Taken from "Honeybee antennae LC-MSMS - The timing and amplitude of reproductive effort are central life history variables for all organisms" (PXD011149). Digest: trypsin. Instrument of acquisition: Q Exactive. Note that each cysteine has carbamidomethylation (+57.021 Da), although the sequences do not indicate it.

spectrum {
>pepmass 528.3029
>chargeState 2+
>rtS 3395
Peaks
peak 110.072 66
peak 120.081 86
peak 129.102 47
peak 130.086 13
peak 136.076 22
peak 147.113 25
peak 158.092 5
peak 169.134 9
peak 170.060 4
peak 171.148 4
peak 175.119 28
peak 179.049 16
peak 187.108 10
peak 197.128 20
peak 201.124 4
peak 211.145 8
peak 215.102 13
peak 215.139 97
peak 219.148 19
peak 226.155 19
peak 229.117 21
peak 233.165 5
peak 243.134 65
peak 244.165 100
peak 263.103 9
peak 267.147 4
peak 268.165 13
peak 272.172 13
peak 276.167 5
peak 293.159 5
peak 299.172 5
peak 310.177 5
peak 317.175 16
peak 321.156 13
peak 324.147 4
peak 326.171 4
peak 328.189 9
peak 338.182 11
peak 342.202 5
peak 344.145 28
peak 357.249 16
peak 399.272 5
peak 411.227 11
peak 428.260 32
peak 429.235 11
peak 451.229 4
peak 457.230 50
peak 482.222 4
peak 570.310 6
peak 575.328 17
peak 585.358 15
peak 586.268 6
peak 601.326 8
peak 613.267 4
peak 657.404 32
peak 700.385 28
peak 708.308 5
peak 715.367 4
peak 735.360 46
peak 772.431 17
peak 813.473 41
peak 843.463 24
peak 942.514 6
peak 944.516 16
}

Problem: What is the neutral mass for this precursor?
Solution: (m/z − 1.00728) × 2 = 1054.591 Da.

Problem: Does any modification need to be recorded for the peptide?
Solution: No, there is none to report.

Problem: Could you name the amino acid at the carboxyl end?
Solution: It is lysine (K).

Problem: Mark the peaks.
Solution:
ion	m/z
y_1	147.113
y_2	244.165
y_3	357.249
y_5	585.358
y_6	700.385
y_7	813.473
y_8	942.514
b_2	243.134
b_5	570.310
y_1-H2O	129.102
y_1-NH3	130.086
y_2-H2O	226.155
a_2	215.139
int. IDV	328.189
int. VEI	342.202
int. DVE	344.145
int. EIDV	457.230

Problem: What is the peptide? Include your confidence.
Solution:
* LEIDVEIPK | firm